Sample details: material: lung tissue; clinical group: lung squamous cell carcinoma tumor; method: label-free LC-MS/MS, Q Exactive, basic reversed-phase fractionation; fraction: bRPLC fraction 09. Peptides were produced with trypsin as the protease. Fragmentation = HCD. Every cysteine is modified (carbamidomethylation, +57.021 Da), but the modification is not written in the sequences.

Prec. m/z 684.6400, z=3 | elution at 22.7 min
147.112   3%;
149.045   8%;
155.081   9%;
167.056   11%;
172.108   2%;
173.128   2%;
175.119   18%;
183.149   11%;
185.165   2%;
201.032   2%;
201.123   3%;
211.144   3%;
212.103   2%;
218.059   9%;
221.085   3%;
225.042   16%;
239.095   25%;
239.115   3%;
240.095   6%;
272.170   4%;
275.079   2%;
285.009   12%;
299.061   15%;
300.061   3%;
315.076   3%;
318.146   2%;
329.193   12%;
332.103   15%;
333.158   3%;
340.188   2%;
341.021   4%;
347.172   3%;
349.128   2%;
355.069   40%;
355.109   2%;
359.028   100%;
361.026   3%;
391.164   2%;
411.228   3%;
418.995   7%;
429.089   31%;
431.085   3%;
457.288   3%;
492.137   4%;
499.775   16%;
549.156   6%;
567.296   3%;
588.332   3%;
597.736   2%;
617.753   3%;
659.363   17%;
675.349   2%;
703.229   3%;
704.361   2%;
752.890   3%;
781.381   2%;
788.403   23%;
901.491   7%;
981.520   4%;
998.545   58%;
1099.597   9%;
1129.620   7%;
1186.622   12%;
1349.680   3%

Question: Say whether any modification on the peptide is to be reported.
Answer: The answer is no.

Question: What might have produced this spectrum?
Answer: {"CGNCGPGYSTPLEAMKGPR": "near certain, 99%"}

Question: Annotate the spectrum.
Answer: {"y1": 175.119, "GPG internal": 212.103, "b2": 218.059, "y2": 272.170, "b3-NH3": 315.076, "PGY internal": 318.146, "y3": 329.193, "b3": 332.103, "PLE internal": 340.188, "y4": 457.288, "b4": 492.137, "y9²⁺": 499.775, "b5": 549.156, "y5": 588.332, "y6": 659.363, "y12²⁺": 675.349, "b7": 703.229, "y7": 788.403, "y8": 901.491, "y9-NH3": 981.520, "y9": 998.545, "y10": 1099.597, "y11": 1186.622, "y12": 1349.680}